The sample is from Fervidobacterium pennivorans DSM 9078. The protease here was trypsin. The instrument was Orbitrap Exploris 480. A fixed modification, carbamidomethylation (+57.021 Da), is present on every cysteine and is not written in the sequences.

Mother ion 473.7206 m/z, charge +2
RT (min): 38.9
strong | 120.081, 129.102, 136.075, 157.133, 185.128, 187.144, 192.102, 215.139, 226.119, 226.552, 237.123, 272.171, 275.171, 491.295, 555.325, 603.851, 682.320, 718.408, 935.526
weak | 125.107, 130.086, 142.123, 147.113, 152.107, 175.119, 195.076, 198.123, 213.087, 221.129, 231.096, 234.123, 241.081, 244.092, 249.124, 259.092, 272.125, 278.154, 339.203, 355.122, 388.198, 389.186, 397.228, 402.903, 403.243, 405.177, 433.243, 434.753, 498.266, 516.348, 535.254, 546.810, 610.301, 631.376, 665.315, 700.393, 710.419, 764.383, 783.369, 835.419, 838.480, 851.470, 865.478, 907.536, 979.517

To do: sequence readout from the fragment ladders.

Precursor record: m/z 473.7206 | charge 2+ | neutral mass 945.427 Da.

The y series is read from the C-terminus and starts from water plus a proton (19.018):
y1 147.113: +128.095 = K
y2 278.154: +131.041 = M
y4 535.254: +257.100 = possibly A + W, or C(+57.02) + P, or E + Q
y5 682.320: +147.066 = F
y6 783.369: +101.049 = T
MH+ - last y ion: 163.06 = Y

Result: YTF<gap 257.100>MK, incomplete where a mass is shown.

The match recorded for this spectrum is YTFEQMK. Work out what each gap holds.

Gap 257.100 -> EQ (257.101)
Calculated mass 945.427 Da; observed 945.427 Da.

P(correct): 99%
Fragment assignments: 136.075 is imm(Y) | 120.081 is imm(F) | 129.102 is y_1-H2O | 237.123 is a_2 | 682.320 is y_5 | 147.113 is y_1 | 783.369 is y_6 | 130.086 is y_1-NH3 | 535.254 is y_4 | 389.186 is y_3-NH3 | 405.177 is FEQ internal | 278.154 is y_2 | 388.198 is y_3-H2O